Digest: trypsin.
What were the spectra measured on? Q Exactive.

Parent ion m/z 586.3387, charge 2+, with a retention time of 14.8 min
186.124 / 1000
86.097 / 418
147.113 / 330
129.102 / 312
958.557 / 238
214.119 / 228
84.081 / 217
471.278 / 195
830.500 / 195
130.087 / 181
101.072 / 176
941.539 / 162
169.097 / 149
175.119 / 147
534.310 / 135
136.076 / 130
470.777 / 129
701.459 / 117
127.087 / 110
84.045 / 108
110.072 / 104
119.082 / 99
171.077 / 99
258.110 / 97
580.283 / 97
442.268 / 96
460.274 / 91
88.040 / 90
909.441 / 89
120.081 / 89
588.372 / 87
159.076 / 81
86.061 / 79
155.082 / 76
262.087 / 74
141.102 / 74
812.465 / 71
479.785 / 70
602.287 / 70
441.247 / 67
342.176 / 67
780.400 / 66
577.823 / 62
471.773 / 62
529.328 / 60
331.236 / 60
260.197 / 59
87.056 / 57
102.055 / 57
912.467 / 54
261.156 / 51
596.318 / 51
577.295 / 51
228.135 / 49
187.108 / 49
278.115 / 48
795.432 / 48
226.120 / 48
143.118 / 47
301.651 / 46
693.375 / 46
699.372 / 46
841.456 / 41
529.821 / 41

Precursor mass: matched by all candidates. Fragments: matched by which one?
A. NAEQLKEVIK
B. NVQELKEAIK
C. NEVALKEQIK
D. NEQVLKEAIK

Option B.

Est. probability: 0.99
Matched peaks:
m/z 84.045: immonium E-H2O
m/z 84.081: immonium K-NH3
m/z 86.097: immonium L/I
m/z 87.056: a1
m/z 101.072: immonium Q
m/z 102.055: immonium E
m/z 129.102: y1-H2O
m/z 130.087: y1-NH3
m/z 147.113: y1
m/z 186.124: a2
m/z 214.119: b2
m/z 228.135: VQ internal
m/z 258.110: QE internal
m/z 260.197: y2
m/z 331.236: y3
m/z 342.176: b3
m/z 442.268: y4-H2O
m/z 460.274: y4
m/z 470.777: y8-H2O^2+
m/z 479.785: y8^2+
m/z 577.823: p-NH3^2+
m/z 588.372: y5
m/z 701.459: y6
m/z 830.500: y7
m/z 841.456: b7
m/z 912.467: b8
m/z 941.539: y8-NH3
m/z 958.557: y8